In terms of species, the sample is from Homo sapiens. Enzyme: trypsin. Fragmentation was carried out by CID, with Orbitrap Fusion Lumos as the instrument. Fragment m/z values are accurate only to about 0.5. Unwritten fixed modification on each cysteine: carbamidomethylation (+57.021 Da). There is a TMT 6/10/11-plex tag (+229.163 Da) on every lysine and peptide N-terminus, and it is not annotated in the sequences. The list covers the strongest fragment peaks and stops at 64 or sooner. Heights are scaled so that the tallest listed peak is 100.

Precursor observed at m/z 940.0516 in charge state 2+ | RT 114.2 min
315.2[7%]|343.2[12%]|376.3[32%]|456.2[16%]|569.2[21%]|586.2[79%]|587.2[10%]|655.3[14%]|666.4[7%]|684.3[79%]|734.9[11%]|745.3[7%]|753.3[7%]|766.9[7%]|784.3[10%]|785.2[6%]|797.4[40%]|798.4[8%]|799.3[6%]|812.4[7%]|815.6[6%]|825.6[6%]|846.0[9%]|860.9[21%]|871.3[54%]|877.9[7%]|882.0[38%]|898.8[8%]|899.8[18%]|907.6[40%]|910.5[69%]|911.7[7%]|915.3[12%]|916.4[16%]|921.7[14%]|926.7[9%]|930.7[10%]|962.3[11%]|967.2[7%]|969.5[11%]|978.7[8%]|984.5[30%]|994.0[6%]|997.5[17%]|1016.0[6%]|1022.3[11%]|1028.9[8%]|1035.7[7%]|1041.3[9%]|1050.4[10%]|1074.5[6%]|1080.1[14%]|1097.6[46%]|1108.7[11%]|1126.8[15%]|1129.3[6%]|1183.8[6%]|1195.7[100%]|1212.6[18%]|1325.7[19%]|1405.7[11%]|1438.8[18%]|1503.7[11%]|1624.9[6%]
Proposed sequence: IILDLISES(ph)PIK (prob. 0.99)
Mods: phosphorylation on S9
Formula: C78[13C]8H150N15[15N]2O26P
Calculated mass: 1878.0885 Da
Explained intensity: 66%
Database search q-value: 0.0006
From protein: Heterogeneous nuclear ribonucleoprotein K (HNRNPK, P61978)
Residues: 208-219
Species: Homo sapiens
Stretches of unproven order: P10-I11
Peak annotations: 315.2 a1, 343.2 b1, 376.3 y1, 456.2 b2, 569.2 b3, 586.2 y3, 587.2 y3 13C, 655.3 y4-H3PO4, 666.4 b4-H2O, 684.3 b4, 753.3 y4, 784.3 y5-H3PO4, 785.2 y5-H3PO4 13C, 797.4 b5, 798.4 b5 13C, 871.3 y6-H3PO4, 910.5 b6, 930.7 prec-H2O++, 969.5 a7 or y6, 984.5 y7-H3PO4, 997.5 b7, 1097.6 y8-H3PO4, 1195.7 b9-H3PO4 or y8, 1212.6 y9-H3PO4, 1325.7 y10-H3PO4, 1405.7 b11-H3PO4, 1438.8 y11-H3PO4, 1503.7 b11